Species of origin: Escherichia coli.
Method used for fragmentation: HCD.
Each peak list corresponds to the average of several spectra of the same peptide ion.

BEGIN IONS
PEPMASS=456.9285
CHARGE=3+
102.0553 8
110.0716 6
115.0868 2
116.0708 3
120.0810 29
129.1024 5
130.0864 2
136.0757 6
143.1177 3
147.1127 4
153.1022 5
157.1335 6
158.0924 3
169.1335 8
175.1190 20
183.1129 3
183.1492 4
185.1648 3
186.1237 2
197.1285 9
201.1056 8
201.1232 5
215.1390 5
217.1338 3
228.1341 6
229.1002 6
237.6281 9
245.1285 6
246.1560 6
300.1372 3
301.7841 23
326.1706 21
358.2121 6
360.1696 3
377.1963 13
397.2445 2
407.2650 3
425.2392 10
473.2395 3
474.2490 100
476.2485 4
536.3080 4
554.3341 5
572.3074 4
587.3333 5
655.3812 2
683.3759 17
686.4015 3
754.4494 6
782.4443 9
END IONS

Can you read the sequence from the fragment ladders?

Precursor m/z 456.9285, charge 3+, neutral mass 1367.764 Da.

From the C-terminus, the y series, with water plus one proton (19.018) as its origin:
y1 175.1190: +156.1012 = R
y2 246.1560: +71.0370 = A
y3 377.1963: +131.0403 = M
y4 474.2490: +97.0527 = P
y5 587.3333: +113.0843 = L/I
y6 686.4015: +99.0682 = V
Going from the last y ion to the whole peptide (MH+): 682.37 = an open gap

Take a proton (1.007) as the start and read the b series from the N-terminus:
b2 245.1285: +244.1212 = perhaps F + P, or L/I + M (order unknown)
b3 358.2121: +113.0836 = L/I
b5 554.3341: +196.1220 = perhaps P + V (order unknown)
b6 683.3759: +129.0418 = E
b7 782.4443: +99.0684 = V

Combined: (244.1212 Da)L(196.1220 Da)EVLPMAR. These steps give only the mass of each gap. L stands for leucine or isoleucine, which have the same mass.

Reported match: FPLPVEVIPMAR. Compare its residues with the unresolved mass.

FP accounts for the 244.1212 gap (calc. 244.121).
PV accounts for the 196.1220 gap (calc. 196.121).
Its calculated mass is 1367.764 Da, and the precursor gives 1367.764.

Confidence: 99%
Marked peaks:
imm(E) 102.0553
imm(F) 120.0810
y1-NH3 158.0924
internal PV-CO 169.1335
y1 175.1190
internal PV 197.1285
internal PM-CO 201.1056
a2 217.1338
internal PM 229.1002
y4 2+ 237.6281
b2 245.1285
y2 246.1560
internal PMA 300.1372
internal PVE 326.1706
b3 358.2121
y3-NH3 360.1696
y3 377.1963
internal PLPV 407.2650
internal PVEV 425.2392
y4 474.2490
internal PLPVE 536.3080
b5 554.3341
y5 587.3333
a6 655.3812
b6 683.3759
y6 686.4015
a7 754.4494
b7 782.4443